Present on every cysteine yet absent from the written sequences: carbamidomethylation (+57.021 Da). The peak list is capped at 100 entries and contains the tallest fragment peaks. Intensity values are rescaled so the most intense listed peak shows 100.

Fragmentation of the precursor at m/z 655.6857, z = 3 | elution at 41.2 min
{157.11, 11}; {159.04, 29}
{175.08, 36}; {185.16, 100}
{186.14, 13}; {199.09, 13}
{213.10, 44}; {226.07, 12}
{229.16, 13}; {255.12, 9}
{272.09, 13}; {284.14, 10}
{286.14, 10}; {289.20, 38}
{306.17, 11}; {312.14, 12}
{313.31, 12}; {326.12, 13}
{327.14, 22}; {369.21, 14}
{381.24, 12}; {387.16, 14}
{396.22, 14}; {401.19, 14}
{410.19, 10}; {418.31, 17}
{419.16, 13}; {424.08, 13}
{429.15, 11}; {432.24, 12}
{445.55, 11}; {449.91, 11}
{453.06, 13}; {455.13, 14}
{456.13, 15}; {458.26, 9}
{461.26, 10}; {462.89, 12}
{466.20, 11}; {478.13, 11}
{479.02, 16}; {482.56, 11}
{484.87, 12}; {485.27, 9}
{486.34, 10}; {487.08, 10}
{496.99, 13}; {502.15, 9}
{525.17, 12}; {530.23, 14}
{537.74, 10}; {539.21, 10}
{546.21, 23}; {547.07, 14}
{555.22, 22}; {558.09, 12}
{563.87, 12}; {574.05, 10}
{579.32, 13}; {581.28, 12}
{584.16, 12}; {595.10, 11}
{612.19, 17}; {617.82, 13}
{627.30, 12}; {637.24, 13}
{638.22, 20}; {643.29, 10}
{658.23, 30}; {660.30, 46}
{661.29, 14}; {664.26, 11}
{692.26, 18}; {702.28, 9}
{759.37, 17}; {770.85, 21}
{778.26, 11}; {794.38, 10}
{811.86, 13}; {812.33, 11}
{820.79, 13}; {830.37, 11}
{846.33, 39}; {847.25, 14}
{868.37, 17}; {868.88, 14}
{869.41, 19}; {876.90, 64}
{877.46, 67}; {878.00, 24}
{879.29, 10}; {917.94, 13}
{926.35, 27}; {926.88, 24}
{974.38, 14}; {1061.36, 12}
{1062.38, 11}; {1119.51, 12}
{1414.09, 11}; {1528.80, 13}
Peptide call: LVLVRHGESQWNKENR (prob. 0.99)
Modified residues: none; Elemental formula: C85H137N29O25; Calculated mass: 1964.0340 Da; Precursor error: +0.6 ppm; Explained intensity: 38%; Backbone bonds with an ion: 13 of 15; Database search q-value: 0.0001; Protein match: 2,3-bisphosphoglycerate-dependent phosphoglycerate mutase (gpmA, P62709); Position in protein: 6-21; Precursor neutral mass: 1964.035 Da; Residues whose order the peaks leave open: H6-E8
Assignments:
| m/z | ion |
|---|---|
| 157.11 | y1-H2O+ |
| 159.04 | immonium W |
| 175.08 | y1+ |
| 185.16 | a2+ |
| 213.10 | b2+ |
| 272.09 | y2-NH3+ |
| 289.20 | y2+ |
| 326.12 | b3+ |
| 401.19 | y3-NH3+ |
| 418.31 | y3+ |
| 453.06 | b8++ |
| 546.21 | y4+ |
| 581.28 | b5+ |
| 643.29 | y5-NH3+ |
| 660.30 | y5+ |
| 661.29 | y5+ iso1 |
| 770.85 | y12++ |
| 846.33 | y6+ |
| 847.25 | y6+ iso1 |
| 876.90 | y14++ |
| 926.35 | y15++ |
| 974.38 | y7+ |
| 1061.36 | y8+ |
| 1119.51 | b10+ |

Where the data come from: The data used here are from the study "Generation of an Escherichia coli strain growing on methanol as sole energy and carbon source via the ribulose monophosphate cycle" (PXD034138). This one is from Escherichia coli. The study compares the proteome of an ancestral methanol-dependent Escherichia coli strain (BW25113 ΔfrmA ΔtpiA expressing mdh, hps and phi) grown on methanol plus pyruvate with that of an evolved synthetic methylotroph grown on methanol alone. Five biological replicate cultures per strain were harvested at mid-exponential phase and analysed by label-free proteomics. Sample details: material: cells. The protease here was trypsin. MS used: Orbitrap Fusion Lumos. MS2 resolution: low (0.5 m/z tolerance).